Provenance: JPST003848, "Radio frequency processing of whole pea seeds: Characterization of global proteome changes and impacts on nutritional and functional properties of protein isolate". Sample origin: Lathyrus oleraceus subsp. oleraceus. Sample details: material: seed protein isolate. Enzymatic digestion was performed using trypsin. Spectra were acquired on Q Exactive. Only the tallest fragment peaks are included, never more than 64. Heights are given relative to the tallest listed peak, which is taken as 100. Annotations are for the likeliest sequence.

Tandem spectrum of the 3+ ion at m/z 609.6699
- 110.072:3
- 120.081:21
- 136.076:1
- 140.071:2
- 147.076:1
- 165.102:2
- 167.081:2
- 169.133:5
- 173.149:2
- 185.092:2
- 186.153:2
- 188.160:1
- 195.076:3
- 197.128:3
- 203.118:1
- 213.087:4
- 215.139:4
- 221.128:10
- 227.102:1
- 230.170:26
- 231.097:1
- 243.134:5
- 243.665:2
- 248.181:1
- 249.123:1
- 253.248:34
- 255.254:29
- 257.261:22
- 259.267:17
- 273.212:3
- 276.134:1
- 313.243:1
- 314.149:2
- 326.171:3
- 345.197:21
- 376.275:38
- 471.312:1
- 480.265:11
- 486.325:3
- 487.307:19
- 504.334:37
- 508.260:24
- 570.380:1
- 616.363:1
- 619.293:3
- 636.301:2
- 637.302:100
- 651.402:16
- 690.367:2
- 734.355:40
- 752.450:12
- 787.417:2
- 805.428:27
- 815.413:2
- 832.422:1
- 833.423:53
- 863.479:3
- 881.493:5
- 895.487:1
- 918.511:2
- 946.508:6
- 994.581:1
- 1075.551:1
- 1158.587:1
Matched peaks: immonium F 120.08, immonium Y 136.08, internal-PV-CO 169.13, internal-PV 197.13, internal-ET-H2O 213.09, internal-IE-CO 215.14, internal-TF-CO 221.13, internal-EP 227.10, intact tag 230.17, internal-ET 231.10, internal-IE 243.13, internal-TF 249.12, internal-FQ 276.13, internal-EPV 326.17, b_1 345.20, y_1 376.28, a_2 480.27, y_2-H2O 486.33, y_2-NH3 487.31, y_2 504.33, b_2 508.26, b_3-H2O 619.29, b_3 637.30, y_3 651.40, b_4 734.36, y_4 752.45, a_5 805.43, b_5-H2O 815.41, b_5 833.42, y_5-H2O 863.48, y_5 881.49, a_6 918.51, b_6 946.51, y_6 994.58, b_7 1075.55, b_8-H2O 1158.59
Assignment: [+229.1629]-DYEPVIETFQK[+229.1629] (99%)
Modified residues: a TMT 6/10/11-plex tag on the N-terminus and a TMT 6/10/11-plex tag on K11
Elemental formula: C79[13C]8H133N15[15N]2O25
Monoisotopic mass: 1825.9868 Da
Precursor mass error: +0.6 ppm
Neutral mass: 1825.988 Da